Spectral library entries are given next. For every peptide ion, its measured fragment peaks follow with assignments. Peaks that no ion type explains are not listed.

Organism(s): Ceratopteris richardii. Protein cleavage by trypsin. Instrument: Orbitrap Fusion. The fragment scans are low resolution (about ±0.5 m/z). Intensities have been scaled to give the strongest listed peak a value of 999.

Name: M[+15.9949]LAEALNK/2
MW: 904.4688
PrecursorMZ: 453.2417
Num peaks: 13
233.09 486 a2
260.97 330 y2 or b2
332.19 173 b3
374.27 132 y3
379.83 485 y7(2+)
444.37 695 precursor-H2O(2+)
532.20 56 b5
574.26 403 y5
575.20 105 y5 isotope
645.30 999 y6
646.31 448 y6 isotope
758.36 72 y7
759.28 80 b7
Chance of being right: 99%

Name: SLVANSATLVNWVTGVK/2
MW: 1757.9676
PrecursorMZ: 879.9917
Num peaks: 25
404.34 170 y4
485.24 113 b5
689.33 158 y6
779.81 181 y15(2+)
803.39 999 y7
804.44 301 y7 isotope
839.52 201 b9-H2O
857.46 185 b9
871.23 182 precursor-H2O(2+)
902.50 517 y8
903.49 349 y8 isotope
956.69 315 b10
957.50 108 b10 isotope
1015.52 223 y9
1016.67 183 y9 isotope
1116.53 684 y10
1117.63 315 y10 isotope
1187.58 186 y11
1274.77 121 y12
1388.76 281 y13
1389.81 108 y13 isotope
1456.84 179 b14
1594.84 126 b16-H2O
1612.81 329 b16
1613.83 325 b16 isotope
Chance of being right: 99%

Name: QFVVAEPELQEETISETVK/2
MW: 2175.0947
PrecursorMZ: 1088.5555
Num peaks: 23
375.15 58 b3
456.25 73 b4-H2O
563.22 93 y5
656.32 113 b6-H2O
674.33 136 b6
901.35 45 y16(2+)
951.29 92 y17(2+)
1035.46 125 y9
1036.49 60 y9 isotope
1079.74 117 precursor-H2O(2+)
1163.45 147 y10
1276.60 93 y11
1405.54 44 y12
1483.79 45 b13-NH3
1502.69 999 y13
1503.70 907 y13 isotope
1596.84 45 b14-NH3
1614.85 59 y14-NH3
1631.77 162 y14
1632.82 90 y14 isotope
1684.77 46 y15-H2O
1702.84 240 y15
1703.84 175 y15 isotope
Chance of being right: 99%

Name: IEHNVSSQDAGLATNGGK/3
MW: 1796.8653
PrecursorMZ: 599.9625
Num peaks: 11
476.32 662 y5
541.33 999 b10(2+)
547.26 977 y6
548.18 281 y6 isotope
626.40 434 b12(2+)
660.42 276 y7
661.74 791 b13(2+)
717.34 893 y8
788.46 294 y9
878.40 230 b8-NH3
903.40 213 y10
Chance of being right: 99%